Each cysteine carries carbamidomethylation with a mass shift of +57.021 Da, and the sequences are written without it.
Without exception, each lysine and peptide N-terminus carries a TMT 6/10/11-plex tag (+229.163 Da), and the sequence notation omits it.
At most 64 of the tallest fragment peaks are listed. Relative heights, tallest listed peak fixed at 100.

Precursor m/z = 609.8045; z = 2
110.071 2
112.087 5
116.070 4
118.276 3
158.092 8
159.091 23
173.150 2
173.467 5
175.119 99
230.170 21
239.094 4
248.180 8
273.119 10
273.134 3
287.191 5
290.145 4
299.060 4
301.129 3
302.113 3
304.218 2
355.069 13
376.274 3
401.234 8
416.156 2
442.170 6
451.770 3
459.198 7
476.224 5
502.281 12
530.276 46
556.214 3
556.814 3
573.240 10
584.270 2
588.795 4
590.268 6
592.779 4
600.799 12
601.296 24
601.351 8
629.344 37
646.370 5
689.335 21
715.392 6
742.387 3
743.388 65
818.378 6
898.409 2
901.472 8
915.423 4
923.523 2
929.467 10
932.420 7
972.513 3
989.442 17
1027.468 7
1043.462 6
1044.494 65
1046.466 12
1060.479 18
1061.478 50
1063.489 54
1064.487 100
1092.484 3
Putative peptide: GNEVNWDR
Conf.: 0.99
Other possibilities: none in contention
Mods: only the fixed ones
Elemental formula: C49[13C]4H80N15[15N]O17
Error: -3.9 ppm
Share of listed intensity explained: 61%
Bonds covered: 7 of 7
Measured neutral mass: 1217.594 Da
Order taken from the database: none
Fragment assignments:
175.119 → y1
1044.494 → b7
743.388 → b5
530.276 → b3
629.344 → b4
601.296 → parent-NH3++
159.091 → imm W
230.170 → whole tag
689.335 → y5
502.281 → a3
600.799 → parent-H2O++
573.240 → y4-NH3
929.467 → b6
273.119 → y2-NH3
901.472 → a6
601.351 → a4
158.092 → y1-NH3
401.234 → b2
932.420 → y7
459.198 → y3-NH3
1027.468 → b7-NH3
818.378 → y6
715.392 → a5
590.268 → y4
476.224 → y3
287.191 → b1
112.087 → imm R-NH3
290.145 → y2
273.134 → NW-CO internal
301.129 → NW internal
302.113 → WD internal
416.156 → NWD internal

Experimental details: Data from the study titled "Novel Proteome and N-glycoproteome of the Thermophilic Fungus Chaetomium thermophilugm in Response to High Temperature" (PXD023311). Organism of origin: Thermochaetoides thermophila. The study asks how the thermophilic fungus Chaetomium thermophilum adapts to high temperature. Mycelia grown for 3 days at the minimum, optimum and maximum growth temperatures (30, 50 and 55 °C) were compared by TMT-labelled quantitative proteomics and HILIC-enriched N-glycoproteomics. Experimental condition: strain: CGMCC 3.17990; material: mycelium; medium: CCM medium; time: 3 days growth; temperature: 30, 50 and 55 °C mixed in one TMT set; fraction: 6. Cleaved with trypsin. Spectra were acquired by HCD fragmentation; the instrument was Q Exactive Plus.